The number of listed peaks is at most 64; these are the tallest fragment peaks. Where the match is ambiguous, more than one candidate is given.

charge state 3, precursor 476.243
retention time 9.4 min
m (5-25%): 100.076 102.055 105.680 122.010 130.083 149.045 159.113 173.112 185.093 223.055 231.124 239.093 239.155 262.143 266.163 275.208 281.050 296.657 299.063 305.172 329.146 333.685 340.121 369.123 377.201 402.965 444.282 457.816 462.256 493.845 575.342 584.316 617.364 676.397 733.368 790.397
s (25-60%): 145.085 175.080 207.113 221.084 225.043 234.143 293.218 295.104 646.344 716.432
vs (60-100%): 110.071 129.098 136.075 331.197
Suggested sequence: KHEELGSSDLPSK (near certain, 99%)
Calculated mass: 1425.7100 Da
Intensity explained: 26%
Precursor neutral mass: 1425.707 Da
What each peak is: 102.055: imm(E); 110.071: imm(H); 234.143: y2; 266.163: b2; 331.197: y3; 444.282: y4; 646.344: y6; 733.368: y7; 790.397: y8

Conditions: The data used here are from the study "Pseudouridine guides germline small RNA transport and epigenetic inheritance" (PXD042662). The biological source of the sample is Arabidopsis thaliana. Proteolytic enzyme: trypsin. What were the spectra measured on? Orbitrap Exploris 480.